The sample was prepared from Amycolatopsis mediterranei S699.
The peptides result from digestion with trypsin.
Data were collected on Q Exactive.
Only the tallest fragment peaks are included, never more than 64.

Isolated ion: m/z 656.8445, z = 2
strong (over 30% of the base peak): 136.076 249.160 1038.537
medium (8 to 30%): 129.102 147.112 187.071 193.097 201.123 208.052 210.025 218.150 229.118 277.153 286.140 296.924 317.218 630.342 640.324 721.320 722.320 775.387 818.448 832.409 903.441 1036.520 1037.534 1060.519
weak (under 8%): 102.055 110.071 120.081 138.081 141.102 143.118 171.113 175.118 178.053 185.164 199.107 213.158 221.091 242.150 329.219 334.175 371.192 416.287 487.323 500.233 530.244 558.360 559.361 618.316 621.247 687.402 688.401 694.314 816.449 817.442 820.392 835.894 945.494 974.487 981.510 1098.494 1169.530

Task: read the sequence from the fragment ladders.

The precursor appears at m/z 656.8445 with charge 2+; its neutral mass is 1311.674 Da.

y series, C-terminal end first, starting from the mass of water plus a proton (19.018):
y1 147.112: +128.094 = K
y2 218.150: +71.038 = A
y3 317.218: +99.068 = V
y4 416.287: +99.069 = V
y5 487.323: +71.036 = A
y6 558.360: +71.037 = A
y7 687.402: +129.042 = E
y8 816.449: +129.047 = E
y10 1036.520: +220.071 = maybe G + Y; order not shown
Last y ion to MH+: 276.16 = maybe L/I + Y; order not shown

We read the b series from the N-terminus, starting from a proton (1.007):
b2 277.153: +276.146 = maybe L/I + Y; order not shown
b3 334.175: +57.022 = G

From b 334.175, y 816.449 and the neutral mass: 163.07 = Y

Putting the steps together: [276.146 Da]GYEEAAVVAK. This is not a full sequence.

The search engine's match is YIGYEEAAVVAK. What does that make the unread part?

276.146 Da is YI, whose residues add up to 276.147.
Its calculated mass is 1311.671 Da, and the precursor gives 1311.674.

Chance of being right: 0.99
Fragment matches: imm. E at 102.055; y1-H2O at 129.102; imm. Y at 136.076; int IG-CO at 143.118; y1 at 147.112; int IG at 171.113; int GY-CO at 193.097; y2-NH3 at 201.123; y2 at 218.150; int GY at 221.091; int AAV at 242.150; a2 at 249.160; b2 at 277.153; y3 at 317.218; b3 at 334.175; int EAAV at 371.192; y4 at 416.287; y5 at 487.323; y6 at 558.360; y7 at 687.402; y8 at 816.449; y10 at 1036.520